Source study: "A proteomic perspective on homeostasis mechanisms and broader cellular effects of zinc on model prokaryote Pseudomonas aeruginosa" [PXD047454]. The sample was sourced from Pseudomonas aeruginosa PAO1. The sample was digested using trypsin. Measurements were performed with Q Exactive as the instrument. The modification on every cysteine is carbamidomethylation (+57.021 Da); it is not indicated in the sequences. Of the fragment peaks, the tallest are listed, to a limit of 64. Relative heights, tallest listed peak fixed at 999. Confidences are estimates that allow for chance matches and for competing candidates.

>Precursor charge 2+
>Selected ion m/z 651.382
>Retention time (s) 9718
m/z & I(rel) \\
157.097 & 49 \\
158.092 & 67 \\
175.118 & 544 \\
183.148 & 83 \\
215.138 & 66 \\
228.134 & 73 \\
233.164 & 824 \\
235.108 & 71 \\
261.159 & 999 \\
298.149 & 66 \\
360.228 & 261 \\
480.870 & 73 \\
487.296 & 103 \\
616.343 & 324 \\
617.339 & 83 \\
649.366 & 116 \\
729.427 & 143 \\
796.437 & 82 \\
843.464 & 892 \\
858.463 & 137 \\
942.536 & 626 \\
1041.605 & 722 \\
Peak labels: 158.092 = y1-NH3, 175.118 = y1, 228.134 = internal-NL, 233.164 = a2, 261.159 = b2, 360.228 = b3, 487.296 = y4, 616.343 = y5, 729.427 = y6, 843.464 = y7, 942.536 = y8, 1041.605 = y9
Top candidate: IFVVNLEQAIR
P(correct): 99%
Alternatives: none found
Molecular formula: C60H100N16O16; Explained intensity: 87%; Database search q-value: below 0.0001; Stretches of unproven order: I1-F2, Q8-I10